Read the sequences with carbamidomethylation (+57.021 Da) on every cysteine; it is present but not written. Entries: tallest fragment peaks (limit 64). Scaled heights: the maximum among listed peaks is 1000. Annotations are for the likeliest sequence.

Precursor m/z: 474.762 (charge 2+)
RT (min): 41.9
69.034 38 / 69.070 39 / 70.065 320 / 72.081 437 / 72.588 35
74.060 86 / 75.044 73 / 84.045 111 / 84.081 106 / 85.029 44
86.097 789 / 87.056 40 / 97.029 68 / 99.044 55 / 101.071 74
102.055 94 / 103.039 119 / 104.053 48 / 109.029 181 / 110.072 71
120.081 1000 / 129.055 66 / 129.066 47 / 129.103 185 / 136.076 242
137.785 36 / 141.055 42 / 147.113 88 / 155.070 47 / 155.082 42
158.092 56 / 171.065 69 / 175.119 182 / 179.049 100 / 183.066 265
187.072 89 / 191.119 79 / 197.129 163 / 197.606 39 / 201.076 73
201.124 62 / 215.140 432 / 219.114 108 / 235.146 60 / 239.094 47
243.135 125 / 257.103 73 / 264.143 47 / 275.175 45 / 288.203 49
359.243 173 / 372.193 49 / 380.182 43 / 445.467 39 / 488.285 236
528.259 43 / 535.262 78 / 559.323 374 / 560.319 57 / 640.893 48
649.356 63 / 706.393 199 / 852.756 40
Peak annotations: y1 +R = 175.119, y2 +L = 288.203, y3 +A = 359.243, y4 +E = 488.285, y5 +A = 559.323, y6 +F = 706.393, b2 +EL = 243.135, y1-17 = 158.092, b3-18 = 372.193, a1 = 102.055, a2 = 215.140, int FA-28 = 191.119, int FA = 219.114, imm(E-18) = 84.045, imm(L/I) = 86.097, imm(F) = 120.081
ID: ELFAEALR, 99%
Modified residues: none
Elemental formula: C43H69N11O13
Calculated monoisotopic mass: 947.5076 Da
Explained intensity: 49%
Bond coverage: 6 of 7
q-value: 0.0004
Residues the ladder does not order: E1-L2

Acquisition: Sample conditions: organism: Arabidopsis thaliana; strain: Columbia; material: submerged culture medium; genotype: wild type; medium: B5 liquid medium with 1% sucrose; extract: Lys-C/trypsin digest. Protein digestion was performed with trypsin. Mass spectrometer: Q Exactive. Fragmentation method: HCD.